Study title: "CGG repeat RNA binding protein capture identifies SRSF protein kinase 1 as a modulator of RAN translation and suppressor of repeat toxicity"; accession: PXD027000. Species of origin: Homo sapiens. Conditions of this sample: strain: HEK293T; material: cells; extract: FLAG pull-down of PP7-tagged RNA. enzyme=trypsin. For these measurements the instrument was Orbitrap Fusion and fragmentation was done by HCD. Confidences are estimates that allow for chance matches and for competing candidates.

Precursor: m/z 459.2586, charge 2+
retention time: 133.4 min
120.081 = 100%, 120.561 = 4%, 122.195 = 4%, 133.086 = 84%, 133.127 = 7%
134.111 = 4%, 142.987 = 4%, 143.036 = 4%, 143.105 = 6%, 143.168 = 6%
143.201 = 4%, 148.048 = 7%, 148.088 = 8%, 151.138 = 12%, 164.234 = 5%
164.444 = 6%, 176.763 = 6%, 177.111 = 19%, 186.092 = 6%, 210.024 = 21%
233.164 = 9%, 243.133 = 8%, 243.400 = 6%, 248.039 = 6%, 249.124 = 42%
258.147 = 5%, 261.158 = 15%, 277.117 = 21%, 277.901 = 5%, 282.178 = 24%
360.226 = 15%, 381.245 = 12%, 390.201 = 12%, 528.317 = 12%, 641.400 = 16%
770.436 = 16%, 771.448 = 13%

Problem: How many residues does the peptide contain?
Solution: It has 7 residues.

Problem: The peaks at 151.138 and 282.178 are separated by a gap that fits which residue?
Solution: The peaks are 131.040 apart, matching methionine (M) with residue mass 131.040.

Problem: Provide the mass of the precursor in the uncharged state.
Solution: 916.503 Da [(m/z − 1.00728) × 2].

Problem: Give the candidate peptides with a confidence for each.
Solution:
  FELFVMK[Label:2H(4)]: 0.99

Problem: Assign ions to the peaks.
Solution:
imm. F: 120.081
y1-H2O: 133.127
y1-NH3: 134.111
y1: 151.138
int LF-CO: 233.164
int EL: 243.133
a2: 249.124
int LF: 261.158
b2: 277.117
y2: 282.178
int LFV: 360.226
y3: 381.245
b3: 390.201
y4: 528.317
y5: 641.400
y6: 770.436